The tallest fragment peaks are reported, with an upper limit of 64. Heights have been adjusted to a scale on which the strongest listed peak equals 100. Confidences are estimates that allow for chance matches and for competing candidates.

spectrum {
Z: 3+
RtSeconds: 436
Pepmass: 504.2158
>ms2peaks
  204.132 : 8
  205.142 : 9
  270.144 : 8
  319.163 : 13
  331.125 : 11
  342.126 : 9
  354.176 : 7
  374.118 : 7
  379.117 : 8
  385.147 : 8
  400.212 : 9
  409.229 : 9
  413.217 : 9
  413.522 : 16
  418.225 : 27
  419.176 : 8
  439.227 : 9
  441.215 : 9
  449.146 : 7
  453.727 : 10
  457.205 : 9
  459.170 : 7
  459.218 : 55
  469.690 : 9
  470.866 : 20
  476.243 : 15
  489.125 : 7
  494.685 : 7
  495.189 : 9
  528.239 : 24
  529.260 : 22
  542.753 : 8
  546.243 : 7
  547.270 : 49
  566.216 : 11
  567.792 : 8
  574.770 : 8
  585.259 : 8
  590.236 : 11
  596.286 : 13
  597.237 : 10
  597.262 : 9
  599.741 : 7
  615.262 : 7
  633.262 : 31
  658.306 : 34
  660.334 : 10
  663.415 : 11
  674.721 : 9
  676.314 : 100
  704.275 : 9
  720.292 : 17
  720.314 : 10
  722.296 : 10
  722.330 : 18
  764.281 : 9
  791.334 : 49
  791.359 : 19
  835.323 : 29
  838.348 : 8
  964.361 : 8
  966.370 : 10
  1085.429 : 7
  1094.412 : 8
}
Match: KGTGDC(+71.04)SDEEVDGK
Conf.: 90%
Modifications: propionamide on C6 | Chemical formula: C58H95N17O28S | Theoretical neutral mass: 1509.6253 Da | Bond coverage: 8 of 13 | Protein: Myosin-9 (Myh9, Q8VDD5) | Location: 1937-1950 | Observed mass: 1509.626 Da | Stretches of unproven order: K1-D5, G13-K14
What each peak is: y(2) at 204.132 | b(3)-NH3 at 270.144 | y(3) at 319.163 | internal GTGD at 331.125 | internal DEE at 374.118 | y(4)-H2O at 400.212 | y(4) at 418.225 | b(5)-H2O at 441.215 | b(5) at 459.218 | y(5)-H2O at 529.260 | y(5) at 547.270 | b(6)-H2O at 615.262 | b(6) at 633.262 | y(6)-H2O at 658.306 | y(6) at 676.314 | b(7) at 720.292 | y(7) at 791.334 | b(8) at 835.323 | b(9) at 964.361

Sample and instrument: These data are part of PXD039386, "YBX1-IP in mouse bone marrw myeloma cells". Sample species: Mus musculus. The sample: material: bone marrow myeloma cells; treatment: immunoprecipitation with anti-YBX1 antibody; extract: YBX1 immunoprecipitate, in-gel trypsin digest. Protease: trypsin. Setup: Q Exactive HF, CID.